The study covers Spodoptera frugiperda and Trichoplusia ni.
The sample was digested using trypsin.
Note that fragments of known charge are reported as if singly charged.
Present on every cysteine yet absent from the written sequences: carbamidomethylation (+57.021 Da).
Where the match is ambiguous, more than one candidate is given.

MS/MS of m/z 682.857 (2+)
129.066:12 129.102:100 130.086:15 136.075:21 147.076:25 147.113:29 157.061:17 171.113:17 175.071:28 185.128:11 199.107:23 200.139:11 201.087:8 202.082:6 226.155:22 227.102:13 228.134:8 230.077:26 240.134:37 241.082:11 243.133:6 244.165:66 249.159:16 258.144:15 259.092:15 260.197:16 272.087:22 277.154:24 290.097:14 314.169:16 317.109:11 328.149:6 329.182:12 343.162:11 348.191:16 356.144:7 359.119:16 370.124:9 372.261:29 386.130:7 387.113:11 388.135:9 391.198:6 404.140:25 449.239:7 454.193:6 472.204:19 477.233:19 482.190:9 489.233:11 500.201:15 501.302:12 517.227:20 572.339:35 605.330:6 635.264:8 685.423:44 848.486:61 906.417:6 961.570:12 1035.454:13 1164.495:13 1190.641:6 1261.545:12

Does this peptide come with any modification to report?
No, there is none to report.

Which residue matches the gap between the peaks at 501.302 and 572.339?
gap=71.037; residue=alanine (A); residue mass=71.037

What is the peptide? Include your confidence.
{"SSDNLYLAEKPK": 0.99}

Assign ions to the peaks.
147.113: y1, 244.165: y2, 372.261: y3, 501.302: y4, 572.339: y5, 685.423: y6, 848.486: y7, 961.570: y8, 1190.641: y10, 175.071: b2, 290.097: b3, 404.140: b4, 517.227: b5, 129.102: y1-H2O, 130.086: y1-NH3, 226.155: y2-H2O, 157.061: b2-H2O, 272.087: b3-H2O, 386.130: b4-H2O, 387.113: b4-NH3, 500.201: b5-NH3, 147.076: a2, 489.233: a5, 185.128: internal LA, 200.139: internal NL-CO, 201.087: internal AE, 202.082: internal DN-CO, 228.134: internal NL, 230.077: internal DN, 240.134: internal EK-H2O, 249.159: internal LY-CO, 258.144: internal EK, 277.154: internal LY, 314.169: internal LAE, 317.109: internal SDN, 329.182: internal AEK, 343.162: internal DNL, 348.191: internal YLA, 391.198: internal NLY, 477.233: internal YLAE, 136.075: Imm-Y

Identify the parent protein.
Anamorsin homolog (SFRICE_014497, A0A2H1WPT8, Spodoptera frugiperda), residues 112 to 123 (shared; other genes: 2).

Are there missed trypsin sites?
No, none.